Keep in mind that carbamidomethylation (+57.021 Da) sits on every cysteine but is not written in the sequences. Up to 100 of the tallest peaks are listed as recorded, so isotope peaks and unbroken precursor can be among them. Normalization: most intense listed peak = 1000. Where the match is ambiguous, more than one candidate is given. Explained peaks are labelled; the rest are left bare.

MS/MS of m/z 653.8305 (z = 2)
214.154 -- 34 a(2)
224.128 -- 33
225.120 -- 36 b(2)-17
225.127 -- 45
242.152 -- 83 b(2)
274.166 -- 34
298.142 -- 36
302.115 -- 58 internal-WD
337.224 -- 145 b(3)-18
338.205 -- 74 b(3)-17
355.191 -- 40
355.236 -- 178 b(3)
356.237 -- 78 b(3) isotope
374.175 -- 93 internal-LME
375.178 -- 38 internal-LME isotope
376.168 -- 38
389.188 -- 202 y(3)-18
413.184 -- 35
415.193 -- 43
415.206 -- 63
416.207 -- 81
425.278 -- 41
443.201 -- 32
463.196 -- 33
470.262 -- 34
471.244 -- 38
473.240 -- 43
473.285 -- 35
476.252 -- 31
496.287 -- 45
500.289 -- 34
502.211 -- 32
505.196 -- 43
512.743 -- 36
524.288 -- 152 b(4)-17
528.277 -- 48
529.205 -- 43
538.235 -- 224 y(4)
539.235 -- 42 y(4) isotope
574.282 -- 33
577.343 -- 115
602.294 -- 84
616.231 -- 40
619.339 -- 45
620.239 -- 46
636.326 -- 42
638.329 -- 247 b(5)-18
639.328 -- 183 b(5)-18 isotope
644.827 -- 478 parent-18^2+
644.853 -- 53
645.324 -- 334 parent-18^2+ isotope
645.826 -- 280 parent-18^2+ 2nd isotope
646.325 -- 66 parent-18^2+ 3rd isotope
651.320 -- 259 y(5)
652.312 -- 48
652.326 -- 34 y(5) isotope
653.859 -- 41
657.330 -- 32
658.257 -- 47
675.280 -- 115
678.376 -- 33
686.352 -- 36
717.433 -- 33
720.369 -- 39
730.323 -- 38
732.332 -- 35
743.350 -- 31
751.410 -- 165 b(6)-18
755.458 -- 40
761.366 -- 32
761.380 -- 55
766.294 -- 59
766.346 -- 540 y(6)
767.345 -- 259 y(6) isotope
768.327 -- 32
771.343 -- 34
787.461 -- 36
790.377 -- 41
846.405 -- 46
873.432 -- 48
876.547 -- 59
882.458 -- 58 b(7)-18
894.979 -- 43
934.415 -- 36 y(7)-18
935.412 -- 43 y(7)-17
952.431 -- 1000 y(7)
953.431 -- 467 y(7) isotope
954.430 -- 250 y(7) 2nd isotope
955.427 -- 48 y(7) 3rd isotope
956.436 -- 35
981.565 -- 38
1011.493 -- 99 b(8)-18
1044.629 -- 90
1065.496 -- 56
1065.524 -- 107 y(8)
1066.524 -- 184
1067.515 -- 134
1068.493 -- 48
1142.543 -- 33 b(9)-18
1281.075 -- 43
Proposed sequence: QLIWDLMEMK
Probability correct: 99%
Molecular formula: C59H95N13O16S2
Monoisotopic mass: 1305.6461 Da
Precursor error: +0.3 ppm
Explained intensity: 67%
Backbone bonds with an ion: 5 of 9
Order not fixed by the main ion series: Q1-L2, M7-K10

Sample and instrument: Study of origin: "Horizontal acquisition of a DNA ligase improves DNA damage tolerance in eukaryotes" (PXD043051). Biological source: Adineta vaga. Proteolysis: trypsin. The experiment used timsTOF Pro as its mass spectrometer.